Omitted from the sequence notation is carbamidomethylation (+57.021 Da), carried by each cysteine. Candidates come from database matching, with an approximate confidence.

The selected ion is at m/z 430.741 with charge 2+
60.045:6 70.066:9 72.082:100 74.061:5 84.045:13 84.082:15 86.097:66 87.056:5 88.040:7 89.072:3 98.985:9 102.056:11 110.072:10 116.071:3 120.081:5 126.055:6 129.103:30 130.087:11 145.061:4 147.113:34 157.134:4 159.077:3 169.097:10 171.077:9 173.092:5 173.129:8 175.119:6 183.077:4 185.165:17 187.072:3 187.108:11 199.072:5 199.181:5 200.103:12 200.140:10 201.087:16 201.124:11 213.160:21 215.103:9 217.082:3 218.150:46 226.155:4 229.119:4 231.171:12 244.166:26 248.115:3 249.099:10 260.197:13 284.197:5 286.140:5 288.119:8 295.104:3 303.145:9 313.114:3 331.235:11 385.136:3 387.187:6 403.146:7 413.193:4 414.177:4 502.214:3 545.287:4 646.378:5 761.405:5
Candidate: VDTVDALK, more likely than not, 70%
Matched peaks: 72.082 [Imm-V]; 74.061 [Imm-T]; 84.082 [Imm-K-NH3]; 86.097 [Imm-L/I]; 88.040 [Imm-D]; 129.103 [y1-H2O]; 130.087 [y1-NH3]; 147.113 [y1]; 187.108 [a2]; 215.103 [b2]; 260.197 [y2]; 286.140 [internal VDA]; 331.235 [y3]; 387.187 [internal TVDA]; 646.378 [y6]; 761.405 [y7]

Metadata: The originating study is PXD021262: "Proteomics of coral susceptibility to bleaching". Sample conditions: organism: Montipora capitata; material: coral tissue and skeletal matrix. Proteins were proteolysed with trypsin. MS2 spectra: HCD, acquired on Q Exactive.